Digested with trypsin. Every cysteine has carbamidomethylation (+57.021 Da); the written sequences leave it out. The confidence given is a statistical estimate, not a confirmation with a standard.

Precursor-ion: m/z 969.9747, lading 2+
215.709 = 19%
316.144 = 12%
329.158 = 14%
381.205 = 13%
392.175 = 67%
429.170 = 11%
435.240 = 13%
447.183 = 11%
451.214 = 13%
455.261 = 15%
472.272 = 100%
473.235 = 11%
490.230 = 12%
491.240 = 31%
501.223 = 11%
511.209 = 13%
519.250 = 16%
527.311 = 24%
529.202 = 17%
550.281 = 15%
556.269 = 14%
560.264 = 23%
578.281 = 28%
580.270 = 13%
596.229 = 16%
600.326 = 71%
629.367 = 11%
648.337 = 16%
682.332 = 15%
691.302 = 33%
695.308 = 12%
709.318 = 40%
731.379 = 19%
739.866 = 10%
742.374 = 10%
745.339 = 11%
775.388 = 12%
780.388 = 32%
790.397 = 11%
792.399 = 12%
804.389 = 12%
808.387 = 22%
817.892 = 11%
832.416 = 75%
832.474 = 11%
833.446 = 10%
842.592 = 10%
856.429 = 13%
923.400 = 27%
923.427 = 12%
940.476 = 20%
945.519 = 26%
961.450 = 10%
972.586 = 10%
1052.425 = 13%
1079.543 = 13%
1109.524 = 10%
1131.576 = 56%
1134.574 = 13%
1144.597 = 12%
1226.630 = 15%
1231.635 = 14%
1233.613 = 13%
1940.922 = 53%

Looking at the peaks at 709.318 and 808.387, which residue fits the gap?
Peak-to-peak difference 99.069; matches valine (V), residue mass 99.068.

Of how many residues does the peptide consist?
17 residues long.

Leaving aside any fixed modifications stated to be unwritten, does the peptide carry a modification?
Modifications to report: none.

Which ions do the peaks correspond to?
472.272 -> y4 | 832.416 -> y7 | 600.326 -> y5 | 392.175 -> b3 | 1131.576 -> y10 | 709.318 -> b6 | 691.302 -> b6-H2O | 780.388 -> a7 | 578.281 -> b5 | 945.519 -> y8 | 560.264 -> b5-H2O | 808.387 -> b7 | 731.379 -> y6 | 550.281 -> a5 | 923.427 -> b8 | 473.235 -> b4-H2O | 961.450 -> prec-NH3 2+

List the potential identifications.
IDYVSMVDALTMQPVEK (99%)